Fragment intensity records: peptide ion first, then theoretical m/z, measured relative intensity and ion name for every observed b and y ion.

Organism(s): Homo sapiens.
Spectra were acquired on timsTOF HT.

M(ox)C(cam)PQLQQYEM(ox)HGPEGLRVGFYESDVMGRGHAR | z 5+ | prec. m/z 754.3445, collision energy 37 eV
(308.073,1.00) b2
(405.126,0.49) b3
(442.238,0.61) y8^2+
(533.185,0.31) b4
(543.267,0.84) y10^2+
(596.338,0.40) y5
(646.269,0.74) b5
(774.327,0.45) b6
(784.399,0.50) y7
(902.386,0.55) b7

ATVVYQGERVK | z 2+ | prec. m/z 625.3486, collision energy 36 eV
(402.282,0.73) y3
(531.325,1.00) y4
(534.292,0.69) b5
(588.346,0.48) y5
(716.405,0.58) y6
(879.468,0.85) y7
(978.537,0.30) y8

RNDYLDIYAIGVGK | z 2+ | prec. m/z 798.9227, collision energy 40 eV
(204.134,0.35) y2
(303.203,0.74) y3
(360.224,0.62) y4
(386.178,0.34) b3
(473.308,0.34) y5
(544.345,0.46) y6
(549.242,0.43) b4
(662.326,0.75) b5
(707.409,0.48) y7
(777.353,1.00) b6
(820.493,0.50) y8
(890.437,0.42) b7
(1053.500,0.44) b8
(1124.537,0.48) b9
(1237.621,0.45) b10
(1294.643,0.26) b11
(1393.711,0.37) b12
(1440.737,0.26) y13

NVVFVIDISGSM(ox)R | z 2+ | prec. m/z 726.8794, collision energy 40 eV
(214.119,0.19) b2
(313.187,0.94) b3
(322.154,0.25) y2
(409.186,0.17) y3
(460.255,1.00) b4
(466.208,0.36) y4
(553.240,0.98) y5
(559.324,0.69) b5
(666.324,0.29) y6
(672.408,0.44) b6
(781.351,0.23) y7
(787.435,0.44) b7
(894.435,0.75) y8
(987.551,0.28) b9
(993.503,0.61) y9
(1140.572,0.78) y10
(1239.640,0.59) y11

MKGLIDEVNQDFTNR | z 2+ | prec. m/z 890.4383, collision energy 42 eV
(390.210,0.78) y3
(543.332,0.57) b5
(886.470,1.00) b8
(894.406,0.68) y7
(993.475,0.42) y8
(1237.544,0.85) y10

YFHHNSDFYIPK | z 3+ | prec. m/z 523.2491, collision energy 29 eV
(244.166,0.59) y2
(293.132,0.75) b4^2+
(311.139,0.66) b2
(357.250,0.34) y3
(448.198,0.83) b3
(451.183,1.00) b7^2+
(520.313,0.54) y4
(524.717,0.92) b8^2+
(560.775,0.69) y9^2+
(585.257,0.37) b4
(606.249,0.75) b9^2+
(629.304,0.62) y10^2+
(702.838,0.56) y11^2+
(782.408,0.36) y6
(786.332,0.39) b6
(901.359,0.32) b7
(1048.427,0.35) b8
(1211.490,0.30) b9

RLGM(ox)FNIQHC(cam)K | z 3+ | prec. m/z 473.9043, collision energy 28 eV
(307.143,0.71) y2
(327.214,1.00) b3
(343.176,0.69) y5^2+
(444.202,0.25) y3
(474.249,0.92) b4
(572.261,0.77) y4
(621.318,0.53) b5
(685.345,0.30) y5
(735.361,0.62) b6
(799.388,0.39) y6
(848.445,0.34) b7
(946.456,0.47) y7
(976.503,0.30) b8

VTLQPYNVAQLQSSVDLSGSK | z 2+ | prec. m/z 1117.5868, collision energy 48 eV
(291.166,0.80) y3
(378.198,0.39) y4
(442.266,0.70) b4
(491.282,1.00) y5
(539.319,0.59) b5
(606.309,0.68) y6
(702.382,0.43) b6
(705.378,0.80) y7
(792.410,0.44) y8
(816.425,0.44) b7
(879.442,0.46) y9
(915.493,0.74) b8
(986.531,0.75) b9
(1007.500,0.36) y10
(1120.584,0.36) y11
(1248.643,0.38) y12
(1319.680,0.79) y13
(1418.749,0.70) y14
(1532.792,0.35) y15

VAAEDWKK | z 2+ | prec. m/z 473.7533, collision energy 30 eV
(242.150,0.02) b3
(275.208,0.16) y2
(371.193,0.01) b4
(461.287,0.25) y3
(486.219,0.01) b5
(576.314,0.31) y4
(672.299,0.02) b6
(705.357,0.29) y5
(776.394,1.00) y6
(800.394,0.01) b7
(847.431,0.83) y7

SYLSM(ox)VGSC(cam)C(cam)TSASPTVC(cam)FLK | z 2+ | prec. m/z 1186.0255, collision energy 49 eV
(407.265,0.52) y3
(451.219,0.86) b4
(567.296,0.64) y4
(598.254,0.61) b5
(666.364,0.58) y5
(697.323,1.00) b6
(754.344,0.49) b7
(864.465,0.98) y7
(951.497,0.29) y8
(1001.407,0.44) b9
(1022.534,0.61) y9
(1109.566,0.32) y10
(1210.614,0.92) y11
(1262.485,0.29) b11
(1349.517,0.41) b12
(1507.586,0.33) b14
(1617.707,0.36) y14
(1674.728,0.43) y15